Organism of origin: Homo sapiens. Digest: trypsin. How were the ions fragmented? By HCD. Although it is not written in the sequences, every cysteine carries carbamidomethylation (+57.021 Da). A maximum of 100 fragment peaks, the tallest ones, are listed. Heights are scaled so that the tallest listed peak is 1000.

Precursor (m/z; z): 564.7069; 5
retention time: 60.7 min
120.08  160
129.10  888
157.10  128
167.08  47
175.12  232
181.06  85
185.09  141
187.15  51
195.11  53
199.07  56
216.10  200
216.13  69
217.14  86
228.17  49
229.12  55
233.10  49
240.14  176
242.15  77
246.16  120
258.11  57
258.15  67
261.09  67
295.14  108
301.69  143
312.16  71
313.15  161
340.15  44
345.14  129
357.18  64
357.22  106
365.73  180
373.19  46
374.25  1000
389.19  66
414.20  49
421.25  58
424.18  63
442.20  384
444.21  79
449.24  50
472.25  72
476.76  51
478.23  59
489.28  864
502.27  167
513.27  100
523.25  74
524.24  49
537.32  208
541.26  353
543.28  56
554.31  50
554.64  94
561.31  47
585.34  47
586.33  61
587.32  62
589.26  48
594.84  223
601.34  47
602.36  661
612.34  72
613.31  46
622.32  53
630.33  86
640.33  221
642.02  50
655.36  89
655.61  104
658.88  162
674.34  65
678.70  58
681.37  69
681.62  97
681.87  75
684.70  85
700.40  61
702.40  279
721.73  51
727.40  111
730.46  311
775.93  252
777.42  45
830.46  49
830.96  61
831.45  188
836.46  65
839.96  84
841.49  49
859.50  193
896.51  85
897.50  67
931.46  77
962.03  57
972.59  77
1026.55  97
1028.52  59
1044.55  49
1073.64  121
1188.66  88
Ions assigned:
* 175.12 = y1 +R
* 246.16 = y2 +A
* 374.25 = y3 +K
* 489.28 = y4 +D
* 602.36 = y5 +I
* 301.69 = y5(2+)
* 730.46 = y6 +K
* 365.73 = y6(2+)
* 859.50 = y7 +E
* 972.59 = y8 +L
* 1073.64 = y9 +T
* 537.32 = y9(2+)
* 1188.66 = y10 +D
* 594.84 = y10(2+)
* 658.88 = y11(2+) +K
* 702.40 = y12(2+) +S
* 775.93 = y13(2+) +F
* 839.96 = y14(2+) +Q
* 896.51 = y15(2+) +I
* 962.03 = y16(2+) +M
* 1026.55 = y17(2+) +E
* 684.70 = y17(3+)
* 727.40 = y18(3+) +K
* 836.46 = y21(3+) +EVV
* 185.09 = b2 +PS
* 313.15 = b3 +Q
* 442.20 = b4 +E
* 541.26 = b5 +V
* 640.33 = b6 +V
* 449.24 = b8(2+) +KE
* 1028.52 = b9 +M
* 472.25 = y4-NH3
* 585.34 = y5-NH3
* 841.49 = y7-H2O
* 421.25 = y7-H2O(2+)
* 830.96 = y14-H2O(2+)
* 831.45 = y14-NH3(2+)
* 167.08 = b2-H2O
* 295.14 = b3-H2O
* 424.18 = b4-H2O
* 523.25 = b5-H2O
* 524.24 = b5-NH3
* 622.32 = b6-H2O
* 157.10 = a2
* 414.20 = a4
* 513.27 = a5
* 612.34 = a6
* 216.10 = int SQ
* 216.13 = int SK
* 228.17 = int VK
* 229.12 = int EV
* 233.10 = int EM-CO
* 240.14 = int KE-H2O
* 242.15 = int IQ
* 258.11 = int QE
* 258.15 = int KE
* 261.09 = int EM
* 345.14 = int SQE
* 357.18 = int QEV
* 373.19 = int MIQ
* 389.19 = int KEM
* 444.21 = int SQEV
* 478.23 = int FSKD
* 502.27 = int KEMI
* 120.08 = immonium F
Best match: PSQEVVKEMIQFSKDTLEKIDKAR 0.99
Chemical formula: C123H207N33O40S
Error: +2.9 ppm
Intensity explained: 76%
Source protein: Histone-lysine N-methyltransferase SMYD1 (SMYD1, Q8NB12)
Position in protein: 297-320
Neutral mass: 2818.498 Da